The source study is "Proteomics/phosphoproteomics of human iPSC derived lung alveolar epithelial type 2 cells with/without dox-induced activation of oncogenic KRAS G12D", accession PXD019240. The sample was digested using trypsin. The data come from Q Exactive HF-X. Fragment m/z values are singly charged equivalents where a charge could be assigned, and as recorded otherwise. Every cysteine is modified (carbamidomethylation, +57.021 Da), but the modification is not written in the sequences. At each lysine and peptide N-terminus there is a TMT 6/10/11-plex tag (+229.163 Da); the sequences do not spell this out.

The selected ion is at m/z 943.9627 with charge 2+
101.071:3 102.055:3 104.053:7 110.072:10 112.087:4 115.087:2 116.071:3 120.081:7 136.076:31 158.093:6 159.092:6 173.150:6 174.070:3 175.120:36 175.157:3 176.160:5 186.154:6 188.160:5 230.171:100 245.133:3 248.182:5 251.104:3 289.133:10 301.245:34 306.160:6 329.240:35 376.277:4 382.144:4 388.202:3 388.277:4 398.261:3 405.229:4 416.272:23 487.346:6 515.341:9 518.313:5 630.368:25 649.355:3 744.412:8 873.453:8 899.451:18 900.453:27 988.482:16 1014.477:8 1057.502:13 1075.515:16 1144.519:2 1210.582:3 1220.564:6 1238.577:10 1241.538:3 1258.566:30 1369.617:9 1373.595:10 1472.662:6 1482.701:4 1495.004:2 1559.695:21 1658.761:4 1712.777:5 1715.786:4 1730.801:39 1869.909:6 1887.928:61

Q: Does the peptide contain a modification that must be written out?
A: Modifications to report: none.

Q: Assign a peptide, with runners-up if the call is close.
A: VSVDNEDSYMLVMR (0.99)

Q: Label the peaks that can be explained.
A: Imm-E 102.055 | Imm-M 104.053 | Imm-R-NH3 112.087 | Imm-Y 136.076 | y1-NH3+ 158.093 | y1+ 175.120 | intact tag 230.171 | int. ML 245.133 | int. SY 251.104 | y2-NH3+ 289.133 | a1+ 301.245 | y2+ 306.160 | b1+ 329.240 | int. SYM 382.144 | y3-NH3+ 388.202 | a2+ 388.277 | b2-H2O+ 398.261 | y3+ 405.229 | b2+ 416.272 | a3+ 487.346 | b3+ 515.341 | y4+ 518.313 | b4+ 630.368 | y5+ 649.355 | b5+ 744.412 | b6+ 873.453 | y7+ 899.451 | b7+ 988.482 | y8+ 1014.477 | b8-H2O+ 1057.502 | b8+ 1075.515 | a9+ 1210.582 | b9-H2O+ 1220.564 | b9+ 1238.577 | b10+ 1369.617 | b11+ 1482.701

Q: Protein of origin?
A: Phosphatidylinositol 5-phosphate 4-kinase type-2 gamma (PIP4K2C, Q8TBX8), residues 191 to 204.